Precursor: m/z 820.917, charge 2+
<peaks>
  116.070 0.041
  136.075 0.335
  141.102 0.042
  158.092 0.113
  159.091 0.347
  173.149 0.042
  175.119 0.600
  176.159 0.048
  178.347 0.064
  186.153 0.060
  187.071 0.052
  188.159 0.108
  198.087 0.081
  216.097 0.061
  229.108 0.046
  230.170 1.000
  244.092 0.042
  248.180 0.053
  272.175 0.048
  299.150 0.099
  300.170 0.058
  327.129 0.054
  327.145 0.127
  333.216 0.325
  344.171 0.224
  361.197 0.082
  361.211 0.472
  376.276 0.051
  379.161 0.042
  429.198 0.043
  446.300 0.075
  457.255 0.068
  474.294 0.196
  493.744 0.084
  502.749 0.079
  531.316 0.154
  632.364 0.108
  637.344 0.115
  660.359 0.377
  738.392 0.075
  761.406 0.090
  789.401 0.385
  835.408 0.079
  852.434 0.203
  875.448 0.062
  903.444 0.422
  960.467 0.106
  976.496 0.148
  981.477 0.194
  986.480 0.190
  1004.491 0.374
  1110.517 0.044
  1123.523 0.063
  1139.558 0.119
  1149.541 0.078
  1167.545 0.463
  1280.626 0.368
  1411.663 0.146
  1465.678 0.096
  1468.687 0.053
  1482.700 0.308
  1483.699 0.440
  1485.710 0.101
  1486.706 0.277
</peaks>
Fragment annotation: 175.119 y1 +R; 361.197 y2 +W; 637.344 y4 +YL; 738.392 y5 +T; 852.434 y6 +N; 981.477 y7 +E; 1110.517 y8 +E; 361.211 b1 +(tmt)-M; 474.294 b2 +L; 531.316 b3 +G; 660.359 b4 +E; 789.401 b5 +E; 903.444 b6 +N; 1004.491 b7 +T; 1167.545 b8 +Y; 1280.626 b9 +L; 158.092 y1-NH3; 344.171 y2-NH3; 457.255 y3-NH3; 835.408 y6-NH3; 986.480 b7-H2O; 1149.541 b8-H2O; 333.216 a1; 446.300 a2; 632.364 a4; 761.406 a5; 875.448 a6; 976.496 a7; 1139.558 a8; 187.071 internal GE; 198.087 internal NT-H2O; 216.097 internal NT; 244.092 internal EN; 272.175 internal LW-CO; 300.170 internal LW; 379.161 internal NTY; 429.198 internal LGEE; 136.075 imm. Y; 159.091 imm. W; 230.170 cleaved tag
ID: (tmt)-MLGEENTYLWR (confidence 0.99)
Formula: C71[13C]4H114N17[15N]O21S; Protein: Solute carrier family 25 member 3 (SLC25A3, Q00325); Stretches of unproven order: none

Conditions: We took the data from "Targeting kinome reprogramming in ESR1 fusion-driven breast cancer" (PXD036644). Organisms in this study: Homo sapiens and Mus musculus. The sample: material: patient-derived xenograft tumor; clinical group: ER-positive breast cancer; fraction: 04. Cleavage enzyme: trypsin. Spectra from LTQ Orbitrap, fragmentation method HCD.